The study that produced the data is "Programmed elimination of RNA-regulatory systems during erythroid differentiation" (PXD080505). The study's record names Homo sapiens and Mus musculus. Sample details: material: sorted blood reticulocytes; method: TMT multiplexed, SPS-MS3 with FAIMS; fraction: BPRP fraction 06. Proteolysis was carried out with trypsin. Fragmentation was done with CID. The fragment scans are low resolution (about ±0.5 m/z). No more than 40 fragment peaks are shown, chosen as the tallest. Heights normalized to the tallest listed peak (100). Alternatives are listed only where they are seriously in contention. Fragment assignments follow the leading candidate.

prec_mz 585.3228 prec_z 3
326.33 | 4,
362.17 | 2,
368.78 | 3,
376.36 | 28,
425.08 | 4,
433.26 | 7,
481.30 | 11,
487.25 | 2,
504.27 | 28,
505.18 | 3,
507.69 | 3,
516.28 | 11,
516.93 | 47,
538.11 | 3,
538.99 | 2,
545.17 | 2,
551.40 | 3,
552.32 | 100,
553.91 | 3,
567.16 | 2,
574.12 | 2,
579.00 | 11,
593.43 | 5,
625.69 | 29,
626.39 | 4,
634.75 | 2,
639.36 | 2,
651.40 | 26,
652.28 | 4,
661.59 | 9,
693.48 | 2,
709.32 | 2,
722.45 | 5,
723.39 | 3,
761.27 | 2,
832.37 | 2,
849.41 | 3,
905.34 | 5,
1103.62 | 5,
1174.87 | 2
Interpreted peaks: y3++ 326.33 | y1+ 376.36 | b7++ 481.30 | y2-NH3+ 487.25 | y2+ 504.27 | y2+ 13C 505.18 | b8++ 516.93 | b9++ 552.32 | b3+ 593.43 | b10++ 625.69 | y3+ 651.40 | y3+ 13C 652.28 | y4+ 722.45 | y4+ 13C 723.39 | b6+ 832.37 | b9+ 1103.62
First choice: (tmt)-DFTPAAQ(deam)AAFQK(tmt)
Match confidence: 98%
Chemical formula: C75[13C]8H126N16[15N]2O23; Observed mass: 1752.947 Da; Stretches of unproven order: D1-T3, P4-A6